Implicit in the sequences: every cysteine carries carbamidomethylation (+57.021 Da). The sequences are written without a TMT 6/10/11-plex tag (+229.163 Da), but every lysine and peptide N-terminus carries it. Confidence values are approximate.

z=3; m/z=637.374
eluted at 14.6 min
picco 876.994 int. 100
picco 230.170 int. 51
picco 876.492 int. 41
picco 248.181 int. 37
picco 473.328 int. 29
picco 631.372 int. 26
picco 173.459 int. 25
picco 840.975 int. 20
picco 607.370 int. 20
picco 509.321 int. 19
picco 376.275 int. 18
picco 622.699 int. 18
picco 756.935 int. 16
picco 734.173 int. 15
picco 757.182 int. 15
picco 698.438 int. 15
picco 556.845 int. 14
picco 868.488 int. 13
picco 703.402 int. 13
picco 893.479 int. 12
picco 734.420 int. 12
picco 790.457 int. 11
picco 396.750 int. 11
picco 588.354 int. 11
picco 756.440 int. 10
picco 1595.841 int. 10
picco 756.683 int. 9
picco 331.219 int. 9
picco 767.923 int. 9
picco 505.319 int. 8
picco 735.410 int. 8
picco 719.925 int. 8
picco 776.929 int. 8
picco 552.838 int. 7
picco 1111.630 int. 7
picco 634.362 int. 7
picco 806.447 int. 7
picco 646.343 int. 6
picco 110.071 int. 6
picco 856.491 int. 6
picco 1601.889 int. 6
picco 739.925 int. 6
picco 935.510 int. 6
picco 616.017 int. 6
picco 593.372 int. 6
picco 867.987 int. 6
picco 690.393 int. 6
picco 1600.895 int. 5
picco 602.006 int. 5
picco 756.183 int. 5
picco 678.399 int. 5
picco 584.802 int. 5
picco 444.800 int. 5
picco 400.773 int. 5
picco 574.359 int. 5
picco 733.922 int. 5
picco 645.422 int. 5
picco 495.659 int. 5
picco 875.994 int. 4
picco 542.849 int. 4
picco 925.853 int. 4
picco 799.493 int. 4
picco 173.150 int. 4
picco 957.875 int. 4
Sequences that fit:
1) TTVKESATEEK	very strong, 99%
Modified residues: only the fixed ones | Chemical formula: C74[13C]12H147N16[15N]3O28 | Theoretical neutral mass: 1909.0977 Da | Bonds covered: 10 of 10 | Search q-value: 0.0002 | Residues whose order the peaks leave open: none
Assigned peaks: tag ion (230.170); b1 (331.219); y1 (376.275); b4++ (444.800); y2 (505.319); b5++ (509.321); b6++ (552.838); b7++ (588.354); precursor-H2O+++ (631.372); y3 (634.362); y8++ (690.393); b9++ (703.402); y4 (735.410); y9++ (739.925); b10++ (767.923); y10++ (790.457); y5 (806.447); y6 (893.479)

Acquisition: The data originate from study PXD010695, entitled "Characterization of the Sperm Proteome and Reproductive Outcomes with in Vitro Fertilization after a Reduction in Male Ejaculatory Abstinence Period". The sample is from Homo sapiens. Peptides were generated by digestion with trypsin. Recorded with HCD fragmentation (instrument: Orbitrap Fusion).